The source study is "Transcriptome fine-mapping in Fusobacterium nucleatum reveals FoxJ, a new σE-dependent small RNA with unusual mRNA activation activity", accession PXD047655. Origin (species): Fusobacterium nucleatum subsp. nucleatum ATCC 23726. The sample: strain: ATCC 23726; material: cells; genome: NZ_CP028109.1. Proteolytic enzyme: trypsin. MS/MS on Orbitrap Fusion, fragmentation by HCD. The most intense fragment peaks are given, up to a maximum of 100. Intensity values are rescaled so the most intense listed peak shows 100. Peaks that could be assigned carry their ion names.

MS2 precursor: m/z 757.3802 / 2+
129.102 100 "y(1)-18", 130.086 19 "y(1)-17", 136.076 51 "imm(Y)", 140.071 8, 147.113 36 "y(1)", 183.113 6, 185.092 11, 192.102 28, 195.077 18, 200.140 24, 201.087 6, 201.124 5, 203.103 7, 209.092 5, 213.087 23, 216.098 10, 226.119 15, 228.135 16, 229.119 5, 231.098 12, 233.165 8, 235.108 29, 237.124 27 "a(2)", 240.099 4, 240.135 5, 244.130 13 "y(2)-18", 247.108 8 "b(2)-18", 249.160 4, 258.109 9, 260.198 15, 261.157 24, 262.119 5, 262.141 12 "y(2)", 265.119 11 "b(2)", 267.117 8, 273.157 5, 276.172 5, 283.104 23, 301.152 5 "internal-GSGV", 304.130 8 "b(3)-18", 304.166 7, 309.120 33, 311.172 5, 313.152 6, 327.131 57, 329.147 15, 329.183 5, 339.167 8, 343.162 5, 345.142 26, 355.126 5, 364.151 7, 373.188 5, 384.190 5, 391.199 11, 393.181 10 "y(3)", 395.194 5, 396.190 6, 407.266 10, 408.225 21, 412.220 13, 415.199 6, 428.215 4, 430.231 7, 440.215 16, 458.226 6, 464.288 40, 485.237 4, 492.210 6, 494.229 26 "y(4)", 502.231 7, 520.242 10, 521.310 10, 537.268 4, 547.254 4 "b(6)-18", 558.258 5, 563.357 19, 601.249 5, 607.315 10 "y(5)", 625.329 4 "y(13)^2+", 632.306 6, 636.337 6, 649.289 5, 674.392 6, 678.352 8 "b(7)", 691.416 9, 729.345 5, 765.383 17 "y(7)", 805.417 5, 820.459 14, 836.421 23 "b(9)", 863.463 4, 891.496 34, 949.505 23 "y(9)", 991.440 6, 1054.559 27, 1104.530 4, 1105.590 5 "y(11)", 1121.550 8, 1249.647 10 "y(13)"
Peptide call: YTGSGVLASAITMDK
Est. probability: 0.99
Elemental formula: C65H108N16O23S
Calculated mass: 1512.7494 Da
Intensity explained: 33%
Bonds covered: 11 of 14
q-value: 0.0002
Organism: Fusobacterium nucleatum
Observed mass: 1512.746 Da
Order not fixed by the main ion series: Y1-T2, G3-S4, G5-V6
Apparently also in the isolation window: DFKEENLDIFNK (2+, m/z 756.37): 261.157 is y(2), 391.199 is b(3), 408.225 is y(3), 520.242 is b(4), 521.310 is y(4), 636.337 is y(5), 649.289 is b(5), 863.463 is y(7), 991.440 is b(8), 1104.530 is b(9), 1121.550 is y(9)